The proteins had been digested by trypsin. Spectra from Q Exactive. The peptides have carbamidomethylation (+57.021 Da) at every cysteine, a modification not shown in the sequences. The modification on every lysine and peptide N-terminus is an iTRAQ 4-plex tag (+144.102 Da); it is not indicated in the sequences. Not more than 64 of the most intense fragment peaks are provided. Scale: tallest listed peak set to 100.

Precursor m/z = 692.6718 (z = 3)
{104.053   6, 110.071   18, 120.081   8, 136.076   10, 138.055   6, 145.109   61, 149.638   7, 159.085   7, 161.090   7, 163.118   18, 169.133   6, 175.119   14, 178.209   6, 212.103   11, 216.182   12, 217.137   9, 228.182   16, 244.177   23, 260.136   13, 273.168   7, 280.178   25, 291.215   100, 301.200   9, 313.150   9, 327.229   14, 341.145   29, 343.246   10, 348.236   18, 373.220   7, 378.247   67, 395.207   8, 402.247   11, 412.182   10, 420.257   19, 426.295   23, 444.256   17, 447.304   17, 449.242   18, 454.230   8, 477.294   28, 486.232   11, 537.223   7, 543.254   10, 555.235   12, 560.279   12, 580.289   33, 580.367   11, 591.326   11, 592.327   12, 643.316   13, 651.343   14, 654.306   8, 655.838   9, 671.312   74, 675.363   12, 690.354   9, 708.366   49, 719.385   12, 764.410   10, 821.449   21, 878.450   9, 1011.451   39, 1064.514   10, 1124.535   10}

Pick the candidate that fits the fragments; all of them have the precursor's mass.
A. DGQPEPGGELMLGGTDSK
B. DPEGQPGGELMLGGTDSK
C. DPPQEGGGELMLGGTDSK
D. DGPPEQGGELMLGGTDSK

B, namely DPEGQPGGELMLGGTDSK.

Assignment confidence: strong, 90%
Marked peaks: y1+ at 291.215, y2+ at 378.247, y5+ at 651.343, y6+ at 708.366, y7+ at 821.449, b1+ at 260.136, b3+ at 486.232, b4+ at 543.254, b5+ at 671.312, b9+ at 1011.451, b10+ at 1124.535, y6-H2O+ at 690.354, a5+ at 643.316, internal-PGG at 212.103, internal-PGGE at 341.145, internal-PEGQ at 412.182, internal-PGGEL at 454.230, M immonium at 104.053, tag ion at 145.109